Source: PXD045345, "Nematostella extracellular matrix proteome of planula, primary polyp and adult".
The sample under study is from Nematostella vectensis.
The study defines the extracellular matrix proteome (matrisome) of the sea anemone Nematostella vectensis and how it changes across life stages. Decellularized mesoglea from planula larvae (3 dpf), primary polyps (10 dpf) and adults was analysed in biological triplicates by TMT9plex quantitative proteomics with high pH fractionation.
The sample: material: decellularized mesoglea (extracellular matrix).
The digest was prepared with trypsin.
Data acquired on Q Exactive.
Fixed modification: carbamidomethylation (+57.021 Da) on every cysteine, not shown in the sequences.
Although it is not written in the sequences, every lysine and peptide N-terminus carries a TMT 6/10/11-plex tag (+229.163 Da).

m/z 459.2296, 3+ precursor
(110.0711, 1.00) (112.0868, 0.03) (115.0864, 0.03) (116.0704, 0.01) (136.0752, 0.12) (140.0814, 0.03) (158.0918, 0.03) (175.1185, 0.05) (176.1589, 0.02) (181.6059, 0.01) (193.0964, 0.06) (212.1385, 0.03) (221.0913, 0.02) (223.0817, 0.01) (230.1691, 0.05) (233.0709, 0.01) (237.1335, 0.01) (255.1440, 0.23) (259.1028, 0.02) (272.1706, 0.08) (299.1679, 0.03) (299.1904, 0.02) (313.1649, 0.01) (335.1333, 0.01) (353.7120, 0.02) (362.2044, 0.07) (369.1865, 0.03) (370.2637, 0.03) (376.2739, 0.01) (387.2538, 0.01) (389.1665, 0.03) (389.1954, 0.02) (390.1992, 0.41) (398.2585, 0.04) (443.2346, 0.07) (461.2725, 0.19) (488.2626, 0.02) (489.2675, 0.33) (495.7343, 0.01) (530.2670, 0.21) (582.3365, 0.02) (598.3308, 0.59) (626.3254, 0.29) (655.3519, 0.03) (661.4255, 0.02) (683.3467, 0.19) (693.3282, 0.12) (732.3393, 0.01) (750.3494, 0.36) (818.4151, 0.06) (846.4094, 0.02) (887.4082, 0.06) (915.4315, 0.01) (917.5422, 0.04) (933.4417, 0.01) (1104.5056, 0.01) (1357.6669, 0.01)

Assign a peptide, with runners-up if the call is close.
CVHGYSGNPR
Match confidence: 99%

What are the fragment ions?
175.12	y1
272.17	y2
443.23	y4
530.27	y5
693.33	y6
750.35	y7
887.41	y8
390.20	b1
489.27	b2
626.33	b3
683.35	b4
846.41	b5
933.44	b6
495.73	b7^2
1104.51	b8
158.09	y1-NH3
255.14	y2-NH3
369.19	y3-NH3
732.34	y7-H2O
915.43	b6-H2O
362.20	a1
461.27	a2
598.33	a3
655.35	a4
818.42	a5
193.10	int(GY-CO)
221.09	int(GY)
237.13	int(VH)
259.10	int(SGN)
110.07	H immonium
112.09	R-NH3 immonium
136.08	Y immonium
230.17	cleaved tag

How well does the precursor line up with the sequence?
That is an error of +0.3 ppm, since the calculated m/z is 459.2295.

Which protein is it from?
Perl (perl, A0A0F6QLW1), residues 853 to 862.

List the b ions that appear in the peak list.
b1, b2, b3, b4, b5, b6, b7 and b8.